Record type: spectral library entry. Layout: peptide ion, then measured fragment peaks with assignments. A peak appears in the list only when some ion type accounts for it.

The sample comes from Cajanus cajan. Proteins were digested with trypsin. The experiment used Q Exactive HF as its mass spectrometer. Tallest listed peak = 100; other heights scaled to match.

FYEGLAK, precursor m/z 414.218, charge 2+
130.086 12 y(1)-NH3
136.076 100 Y immonium
143.118 6 GL-CO internal
147.113 19 y(1)
169.061 5 EG-H2O internal
171.113 4 GL internal
187.071 9 EG internal
200.139 7 y(2)-H2O
201.123 2 y(2)-NH3
218.150 33 y(2)
242.150 2 GLA internal
265.118 7 YE-CO internal
282.144 7 EGL-H2O internal
283.144 38 a(2)
293.113 9 YE internal
300.155 15 EGL internal
311.139 4 b(2)
331.234 6 y(3)
350.134 21 YEG internal
371.191 4 EGLA internal
388.255 26 y(4)
463.218 3 YEGL internal
499.287 14 y(5)-H2O
517.298 35 y(5)
680.361 25 y(6)
Posterior probability: 0.99

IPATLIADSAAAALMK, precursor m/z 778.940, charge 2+
130.087 10 y(1)-NH3
141.102 20 PA-CO internal
147.113 28 y(1)
157.134 22 IA-CO internal
169.097 48 PA internal
183.150 26 a(2)
185.129 34 IA internal
187.145 11 TL-CO internal
197.129 10 TL-H2O internal
211.144 29 b(2)
215.139 23 TL internal
252.134 53 PAT-H2O internal
270.144 80 PAT internal
278.153 23 y(2)
282.182 11 b(3)
355.235 21 a(4)
365.218 75 b(4)-H2O
383.229 77 b(4)
391.238 29 y(3)
462.276 8 y(4)
468.318 39 a(5)
478.303 9 b(5)-H2O
496.313 47 b(5)
533.311 23 y(5)
604.349 10 y(6)
713.395 11 y(15)-H2O(2+)
762.418 23 y(8)
877.447 47 y(9)
948.482 100 y(10)
1061.567 64 y(11)
1174.654 26 y(12)
1275.692 20 y(13)
1346.729 9 y(14)
1347.734 10 y(14)+i
Posterior probability: 0.99

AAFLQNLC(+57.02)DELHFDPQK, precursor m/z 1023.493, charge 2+
226.119 49 PQ internal
228.134 9 NL internal
242.150 12 LQ internal
290.150 100 b(3)
372.225 96 y(3)
375.239 16 a(4)
389.218 8 FLQ internal
400.163 12 HFD internal
403.236 13 b(4)
487.252 9 y(4)
634.318 14 y(5)
771.381 34 y(6)
884.456 9 y(7)
1013.505 11 y(8)
1128.536 17 y(9)
1288.564 41 y(10)
1401.642 29 y(11)
1515.694 51 y(12)
1626.731 11 y(13)-NH3
Posterior probability: 0.99

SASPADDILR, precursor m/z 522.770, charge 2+
131.082 40 a(2)
158.092 10 y(1)-NH3
159.076 36 b(2)
175.119 41 y(1)
246.108 4 b(3)
271.176 12 y(2)-NH3
284.123 3 PAD internal
288.203 34 y(2)
400.219 44 y(7)(2+)
401.286 33 y(3)
434.729 5 y(8)-H2O(2+)
516.314 36 y(4)
631.341 60 y(5)
702.378 100 y(6)
782.405 3 y(7)-NH3
799.431 85 y(7)
886.465 26 y(8)
Posterior probability: 0.99

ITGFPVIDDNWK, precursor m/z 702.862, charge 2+
130.086 5 y(1)-NH3
147.113 12 y(1)
159.076 5 TG internal
159.092 6 W immonium
187.144 30 a(2)
197.129 39 b(2)-H2O
215.139 38 b(2)
254.149 56 b(3)-H2O
272.160 12 b(3)
306.144 5 TGF internal
345.103 4 DDN internal
425.239 5 PVID internal
430.209 3 y(3)-NH3
447.234 15 y(3)
493.750 15 y(8)(2+)
531.184 3 DDNW internal
540.267 11 PVIDD internal
562.262 22 y(4)
654.308 10 PVIDDN internal
677.291 26 y(5)
790.372 44 y(6)
889.446 14 y(7)
969.471 5 y(8)-NH3
986.493 100 y(8)
1190.585 12 y(10)
1291.630 3 y(11)
Posterior probability: 0.99